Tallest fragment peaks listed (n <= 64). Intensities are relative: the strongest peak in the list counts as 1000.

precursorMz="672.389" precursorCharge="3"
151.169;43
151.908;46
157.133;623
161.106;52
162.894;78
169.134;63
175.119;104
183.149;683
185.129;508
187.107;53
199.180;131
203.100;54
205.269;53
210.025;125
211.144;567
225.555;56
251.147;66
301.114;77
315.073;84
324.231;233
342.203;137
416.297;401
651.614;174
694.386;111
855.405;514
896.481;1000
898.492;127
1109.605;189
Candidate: AIVPILLDANVTTYDKIR
P(correct): 90%
Molecular formula: C92H155N23O27 | Monoisotopic mass: 2014.1463 Da | Matched intensity: 73% | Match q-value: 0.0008 | Measured neutral mass: 2014.145 Da
Peak assignments: {"y1": 175.119, "y3": 416.297, "y5": 694.386, "y7": 896.481, "y9": 1109.605, "b2": 185.129, "a2": 157.133, "int(PI-CO)": 183.149, "int(PI)": 211.144, "int(DAN)": 301.114, "int(PIL)": 324.231, "int(LLD)": 342.203}

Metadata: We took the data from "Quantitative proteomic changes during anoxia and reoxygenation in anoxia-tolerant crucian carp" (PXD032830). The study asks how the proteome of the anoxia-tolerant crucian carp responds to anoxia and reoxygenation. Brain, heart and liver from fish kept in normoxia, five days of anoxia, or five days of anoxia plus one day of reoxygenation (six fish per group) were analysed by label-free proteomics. Digestion enzyme: trypsin. Instrument of acquisition: Q Exactive.